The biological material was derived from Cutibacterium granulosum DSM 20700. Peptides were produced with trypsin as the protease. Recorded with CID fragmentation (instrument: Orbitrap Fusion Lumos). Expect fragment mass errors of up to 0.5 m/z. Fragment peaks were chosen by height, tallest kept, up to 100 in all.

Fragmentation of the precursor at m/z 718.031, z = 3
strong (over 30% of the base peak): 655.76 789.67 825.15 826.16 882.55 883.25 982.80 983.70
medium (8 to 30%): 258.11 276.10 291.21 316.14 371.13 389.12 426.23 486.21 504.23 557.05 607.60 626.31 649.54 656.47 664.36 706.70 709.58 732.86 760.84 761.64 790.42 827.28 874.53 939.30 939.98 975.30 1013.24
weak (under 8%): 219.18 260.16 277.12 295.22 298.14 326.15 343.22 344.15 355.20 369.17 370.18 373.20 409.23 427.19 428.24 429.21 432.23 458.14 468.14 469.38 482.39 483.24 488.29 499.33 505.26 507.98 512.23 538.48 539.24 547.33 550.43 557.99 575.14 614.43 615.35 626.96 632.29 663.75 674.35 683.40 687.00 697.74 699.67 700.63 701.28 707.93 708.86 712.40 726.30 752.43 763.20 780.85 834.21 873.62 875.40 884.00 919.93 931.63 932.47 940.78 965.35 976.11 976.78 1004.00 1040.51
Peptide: GMSLDAGGHLTHGFRPNISGK - 99%
Mods: none | Intensity explained: 42% | Bonds covered: 9 of 20 | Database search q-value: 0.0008 | Source protein: Serine hydroxymethyltransferase (glyA, U1FBK2) | Neutral mass: 2151.071 Da
Fragment matches:
825.15 y16 2+
882.55 y17 2+
982.80 y19 2+
789.67 y15 2+
939.30 b10
557.05 b6-H2O or y10 2+
975.30 y9 or b19 2+
664.36 y12 2+
276.10 b3
626.31 y18 3+
371.13 b4-H2O
504.23 b5
486.21 b5-H2O
607.60 y11 2+
291.21 y3
389.12 b4
732.86 y13 2+
575.14 b6
505.26 b5 M+1